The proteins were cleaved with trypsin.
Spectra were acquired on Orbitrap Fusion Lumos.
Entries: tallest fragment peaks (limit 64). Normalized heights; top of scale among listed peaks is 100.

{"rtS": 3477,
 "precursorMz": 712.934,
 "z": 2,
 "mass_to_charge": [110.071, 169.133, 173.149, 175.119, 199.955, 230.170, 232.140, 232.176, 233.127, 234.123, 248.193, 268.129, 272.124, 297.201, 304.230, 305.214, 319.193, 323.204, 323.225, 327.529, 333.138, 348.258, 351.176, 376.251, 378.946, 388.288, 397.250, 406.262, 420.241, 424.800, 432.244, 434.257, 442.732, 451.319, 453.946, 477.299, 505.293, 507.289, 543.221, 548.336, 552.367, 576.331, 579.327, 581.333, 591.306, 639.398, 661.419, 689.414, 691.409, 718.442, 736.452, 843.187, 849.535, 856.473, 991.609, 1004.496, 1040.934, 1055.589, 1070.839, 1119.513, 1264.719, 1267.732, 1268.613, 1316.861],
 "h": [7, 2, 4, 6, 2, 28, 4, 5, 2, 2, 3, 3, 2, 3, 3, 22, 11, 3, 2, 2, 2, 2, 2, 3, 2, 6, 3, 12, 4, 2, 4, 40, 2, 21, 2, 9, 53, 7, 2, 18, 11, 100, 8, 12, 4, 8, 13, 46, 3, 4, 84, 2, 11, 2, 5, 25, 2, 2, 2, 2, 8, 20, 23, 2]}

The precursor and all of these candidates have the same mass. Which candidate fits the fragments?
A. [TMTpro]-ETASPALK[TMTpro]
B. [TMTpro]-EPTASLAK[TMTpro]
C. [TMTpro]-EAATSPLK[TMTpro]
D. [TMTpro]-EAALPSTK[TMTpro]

The peptide is [TMTpro]-EAALPSTK[TMTpro] (D).

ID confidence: near certain
Fragment annotation: 451.319 y1; 552.367 y2; 639.398 y3; 736.452 y4; 849.535 y5; 991.609 y7; 434.257 b1; 505.293 b2; 576.331 b3; 689.414 b4; 718.442 y4-H2O; 406.262 a1; 477.299 a2; 548.336 a3; 661.419 a4; 305.214 tag ion